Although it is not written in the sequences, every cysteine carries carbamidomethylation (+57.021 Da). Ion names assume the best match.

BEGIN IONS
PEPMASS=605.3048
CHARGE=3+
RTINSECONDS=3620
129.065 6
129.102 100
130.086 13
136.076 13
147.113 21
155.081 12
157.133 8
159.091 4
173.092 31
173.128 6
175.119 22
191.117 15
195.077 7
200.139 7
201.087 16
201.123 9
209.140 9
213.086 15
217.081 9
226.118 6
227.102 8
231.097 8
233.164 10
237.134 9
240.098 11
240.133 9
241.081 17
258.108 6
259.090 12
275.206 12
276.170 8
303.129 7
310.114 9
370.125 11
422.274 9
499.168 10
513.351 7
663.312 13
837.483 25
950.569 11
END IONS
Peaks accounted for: 147.113 is y1 | 275.206 is y2 | 422.274 is y3 | 837.483 is y7 | 950.569 is y8 | 201.087 is b2 | 129.102 is y1-H2O | 130.086 is y1-NH3 | 173.092 is a2 | 303.129 is int(SNT)
Top candidate: AEQEEEFISNTLFKK picked at isotope +1 (good)
Modifications: none | Elemental formula: C81H125N19O28 | Theoretical neutral mass: 1811.8941 Da

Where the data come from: This one is from Homo sapiens. Protein cleavage by trypsin. Precursors were fragmented using HCD.